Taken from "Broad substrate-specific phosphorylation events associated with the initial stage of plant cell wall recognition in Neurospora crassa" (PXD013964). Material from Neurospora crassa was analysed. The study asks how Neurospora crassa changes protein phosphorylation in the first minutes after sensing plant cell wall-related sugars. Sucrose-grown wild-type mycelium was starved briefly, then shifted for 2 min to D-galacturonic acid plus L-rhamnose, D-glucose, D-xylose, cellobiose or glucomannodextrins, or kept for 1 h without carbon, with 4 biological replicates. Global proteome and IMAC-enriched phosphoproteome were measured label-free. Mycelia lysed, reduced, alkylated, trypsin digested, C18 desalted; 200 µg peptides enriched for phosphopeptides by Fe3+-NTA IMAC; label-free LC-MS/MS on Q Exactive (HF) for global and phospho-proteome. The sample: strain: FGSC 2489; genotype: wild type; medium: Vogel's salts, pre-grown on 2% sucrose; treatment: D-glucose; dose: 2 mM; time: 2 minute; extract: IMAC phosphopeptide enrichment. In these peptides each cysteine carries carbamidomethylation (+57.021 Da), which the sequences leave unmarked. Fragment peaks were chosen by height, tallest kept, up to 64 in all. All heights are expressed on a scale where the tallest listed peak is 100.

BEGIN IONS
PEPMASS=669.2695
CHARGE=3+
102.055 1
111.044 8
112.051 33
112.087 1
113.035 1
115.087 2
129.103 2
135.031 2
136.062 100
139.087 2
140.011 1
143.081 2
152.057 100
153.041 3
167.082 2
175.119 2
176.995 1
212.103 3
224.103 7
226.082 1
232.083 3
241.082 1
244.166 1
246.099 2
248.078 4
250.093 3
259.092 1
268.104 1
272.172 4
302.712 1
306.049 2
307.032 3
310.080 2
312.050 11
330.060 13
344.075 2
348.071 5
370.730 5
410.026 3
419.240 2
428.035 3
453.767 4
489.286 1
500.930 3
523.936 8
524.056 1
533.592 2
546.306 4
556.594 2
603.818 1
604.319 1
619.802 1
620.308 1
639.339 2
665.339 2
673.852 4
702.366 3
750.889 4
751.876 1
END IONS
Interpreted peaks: nothing assigned
Best candidate: not identified